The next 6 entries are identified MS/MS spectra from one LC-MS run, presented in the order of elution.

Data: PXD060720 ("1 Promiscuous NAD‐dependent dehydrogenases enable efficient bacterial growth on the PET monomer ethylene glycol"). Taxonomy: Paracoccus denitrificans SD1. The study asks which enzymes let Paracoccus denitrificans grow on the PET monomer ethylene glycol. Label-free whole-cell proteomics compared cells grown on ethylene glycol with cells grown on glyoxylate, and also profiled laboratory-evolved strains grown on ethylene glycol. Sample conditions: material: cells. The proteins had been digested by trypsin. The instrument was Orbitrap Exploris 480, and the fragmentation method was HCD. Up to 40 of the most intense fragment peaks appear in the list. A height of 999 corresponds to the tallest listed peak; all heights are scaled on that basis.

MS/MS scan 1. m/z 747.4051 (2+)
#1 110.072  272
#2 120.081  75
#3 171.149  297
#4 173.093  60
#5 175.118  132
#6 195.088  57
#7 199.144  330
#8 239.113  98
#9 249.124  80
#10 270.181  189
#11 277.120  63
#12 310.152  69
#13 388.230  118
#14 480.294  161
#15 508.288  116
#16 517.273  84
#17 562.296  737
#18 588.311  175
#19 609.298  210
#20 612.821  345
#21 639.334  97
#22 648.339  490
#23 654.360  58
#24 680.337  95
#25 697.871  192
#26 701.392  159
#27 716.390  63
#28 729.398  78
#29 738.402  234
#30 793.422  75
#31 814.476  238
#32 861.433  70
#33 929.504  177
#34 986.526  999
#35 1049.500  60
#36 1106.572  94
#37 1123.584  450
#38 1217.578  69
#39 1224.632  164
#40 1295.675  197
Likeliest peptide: VVATHGDLLAEVNR - confident
Modifications: none
Formula: C64H108N20O21
Matched intensity: 88%
From protein: Periplasmic nitrate reductase (napA, A1BB88)
Order not fixed by the main ion series: V12-N13
Explained peaks:
y9	986.526
y10^2+	562.296
y12^2+	648.339
y10	1123.584
y11^2+	612.821
b2	199.144
a2	171.149
imm H	110.072
y7	814.476
p-18^2+	738.402
y12	1295.675
y13^2+	697.871
b3	270.181
y8	929.504
y5	588.311
y11	1224.632
a5	480.294
y6	701.392
y1	175.118
y3	388.230
b5	508.288
internal TH	239.113
y12-18^2+	639.334
b7	680.337
y4	517.273
b8	793.422
internal ATH	310.152
internal AT	173.093
internal HG	195.088

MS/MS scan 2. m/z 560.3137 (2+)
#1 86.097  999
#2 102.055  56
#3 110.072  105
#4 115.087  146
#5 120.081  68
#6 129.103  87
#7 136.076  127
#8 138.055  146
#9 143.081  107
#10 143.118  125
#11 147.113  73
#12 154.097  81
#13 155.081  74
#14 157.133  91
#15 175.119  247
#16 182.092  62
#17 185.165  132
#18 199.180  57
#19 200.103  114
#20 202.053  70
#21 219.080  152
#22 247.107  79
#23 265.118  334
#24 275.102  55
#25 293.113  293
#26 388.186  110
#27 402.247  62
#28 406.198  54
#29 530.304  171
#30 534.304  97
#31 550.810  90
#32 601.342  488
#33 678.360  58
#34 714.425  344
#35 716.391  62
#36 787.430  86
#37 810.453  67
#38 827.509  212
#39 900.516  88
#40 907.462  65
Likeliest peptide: EYLLAQINR - confident
Modifications: none
Formula: C50H82N14O15
Matched intensity: 62%
From protein: Nif-specific regulatory protein (Pden_4127, A1B9J7)
Order not fixed by the main ion series: E1-Y2, I7-N8
Explained peaks:
imm L/I	86.097
y5	601.342
y6	714.425
a2	265.118
b2	293.113
y1	175.119
y7	827.509
y4	530.304
imm Y	136.076
internal AQ	200.103
b3-18	388.186
y3	402.247
a1	102.055
b2-18	275.102
b3	406.198

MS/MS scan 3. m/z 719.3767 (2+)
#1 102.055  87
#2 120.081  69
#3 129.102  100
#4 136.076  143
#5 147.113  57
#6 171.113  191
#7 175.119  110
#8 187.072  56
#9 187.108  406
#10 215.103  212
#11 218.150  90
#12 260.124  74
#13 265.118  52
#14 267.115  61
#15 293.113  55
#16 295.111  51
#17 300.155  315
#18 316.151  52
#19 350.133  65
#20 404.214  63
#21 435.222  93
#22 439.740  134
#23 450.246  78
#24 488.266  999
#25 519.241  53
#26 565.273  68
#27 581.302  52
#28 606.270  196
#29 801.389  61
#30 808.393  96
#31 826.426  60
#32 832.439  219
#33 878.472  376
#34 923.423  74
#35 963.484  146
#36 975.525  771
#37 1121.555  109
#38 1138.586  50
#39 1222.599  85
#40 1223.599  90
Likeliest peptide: LGEYPPSLYAATR - probable
Modifications: none
Formula: C66H100N16O20
Matched intensity: 60%
From protein: Gamma-glutamylputrescine oxidase (Pden_1398, A1B1V5)
Order not fixed by the main ion series: L1-G2, P6-L8, Y9-T12
Explained peaks:
y9^2+	488.266
y9	975.525
y8	878.472
b3	300.155
b2	171.113
imm Y	136.076
y8^2+	439.740
y1	175.119
y10-17	1121.555
internal SLYA	435.222
imm E	102.055
internal GEY	350.133
internal GE	187.072
internal EY	293.113
y5	581.302
internal EY-28	265.118
y10	1138.586

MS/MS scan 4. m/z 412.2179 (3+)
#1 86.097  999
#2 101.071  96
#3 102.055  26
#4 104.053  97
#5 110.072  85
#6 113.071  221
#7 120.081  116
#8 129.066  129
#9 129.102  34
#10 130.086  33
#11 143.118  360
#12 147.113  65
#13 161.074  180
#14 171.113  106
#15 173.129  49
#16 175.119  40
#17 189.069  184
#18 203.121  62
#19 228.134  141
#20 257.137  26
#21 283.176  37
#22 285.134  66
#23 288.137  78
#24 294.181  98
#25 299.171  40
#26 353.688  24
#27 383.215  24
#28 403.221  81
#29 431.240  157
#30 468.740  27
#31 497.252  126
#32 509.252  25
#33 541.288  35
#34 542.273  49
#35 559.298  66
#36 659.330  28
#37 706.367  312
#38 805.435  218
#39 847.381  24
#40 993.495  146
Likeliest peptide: AGIGMVFQHFK - confident
Modifications: none
Formula: C58H87N15O13S
Matched intensity: 89%
From protein: Nucleoside ABC transporter ATP-binding protein (Pden_0527, A1AZE5)
Order not fixed by the main ion series: A1-G2
Explained peaks:
imm L/I	86.097
internal GI-28	143.118
y5	706.367
y6	805.435
internal GM	189.069
internal GM-28	161.074
y3	431.240
y8	993.495
internal GIG	228.134
b2	129.066
y8^2+	497.252
imm F	120.081
internal GI	171.113
y2	294.181
imm M	104.053
a2	101.071
imm H	110.072
y6^2+	403.221
internal GMV	288.137
internal HF	285.134
y4	559.298
y1	147.113
y4-17	542.273
b4	299.171
y4-18	541.288
y1-18	129.102
y1-17	130.086
y7^2+	468.740
internal HF-28	257.137
y5^2+	353.688

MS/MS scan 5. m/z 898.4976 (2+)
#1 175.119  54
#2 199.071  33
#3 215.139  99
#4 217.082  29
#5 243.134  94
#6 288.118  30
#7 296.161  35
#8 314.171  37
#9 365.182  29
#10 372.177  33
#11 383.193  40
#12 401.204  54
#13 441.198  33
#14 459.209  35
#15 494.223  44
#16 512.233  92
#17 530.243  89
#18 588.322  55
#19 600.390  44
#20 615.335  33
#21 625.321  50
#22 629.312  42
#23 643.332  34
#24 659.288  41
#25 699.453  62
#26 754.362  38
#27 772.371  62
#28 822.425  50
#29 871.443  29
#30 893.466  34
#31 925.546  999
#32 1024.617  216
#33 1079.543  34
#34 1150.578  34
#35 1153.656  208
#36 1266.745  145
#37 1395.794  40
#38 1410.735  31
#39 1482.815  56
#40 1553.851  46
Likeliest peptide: EIASELEVPEGAGLIIR - confident
Modifications: none
Formula: C79H134N20O27
Matched intensity: 85%
From protein: Ribonuclease E (rne, A1B6A5)
Order not fixed by the main ion series: E1-I2, P9-E10, G11-I16
Explained peaks:
y9	925.546
y10	1024.617
y11	1153.656
y12	1266.745
a2	215.139
b2	243.134
b5-18	512.233
b5	530.243
b7	772.371
y7	699.453
y14	1482.815
b4	401.204
y1	175.119
b6-18	625.321
y15	1553.851
b4-18	383.193
y13	1395.794
b7-18	754.362
b3	314.171
b3-18	296.161
internal SELE	459.209
b6	643.332
a6	615.335
internal SE-18	199.071
internal ELE	372.177
internal ASE	288.118
b8	871.443
internal SE	217.082

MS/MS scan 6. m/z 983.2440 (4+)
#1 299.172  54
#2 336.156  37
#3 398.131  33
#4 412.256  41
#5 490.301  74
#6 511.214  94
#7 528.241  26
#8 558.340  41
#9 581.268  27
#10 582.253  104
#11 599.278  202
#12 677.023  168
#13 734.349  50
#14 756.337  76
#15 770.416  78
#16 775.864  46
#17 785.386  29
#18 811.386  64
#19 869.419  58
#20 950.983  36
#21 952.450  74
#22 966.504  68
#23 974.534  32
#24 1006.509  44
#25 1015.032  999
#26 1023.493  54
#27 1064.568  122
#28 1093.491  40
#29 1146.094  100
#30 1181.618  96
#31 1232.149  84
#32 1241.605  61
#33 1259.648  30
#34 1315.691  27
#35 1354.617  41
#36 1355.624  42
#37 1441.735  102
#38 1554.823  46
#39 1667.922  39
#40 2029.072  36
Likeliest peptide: QGDNLAPYSFFNLTAYVPPQLMFASTSAKPDRPGTK - probable
Modifications: none
Formula: C179H269N45O53S
Matched intensity: 76%
From protein: Flavin reductase like domain-containing protein (Pden_3621, A1B844)
Order not fixed by the main ion series: Q1-L5, P7-F10, F11-N12, P19-F23, A24-K29, P30-D31, R32-K36
Explained peaks:
y19^2+	1015.032
b6	599.278
y19^3+	677.023
y20^2+	1064.568
b6-17	582.253
y21^2+	1146.094
y22^2+	1181.618
b5-17	511.214
y23^2+	1232.149
y7	770.416
internal PYSFFN	756.337
y18^2+	966.504
internal NLA	299.172
y19-17^2+	1006.509
b12 iso1	1355.624
y5	558.340
b12	1354.617
b10	1093.491
internal TAY	336.156
y19	2029.072
b4-17	398.131
y13	1315.691
b6-18	581.268
b5	528.241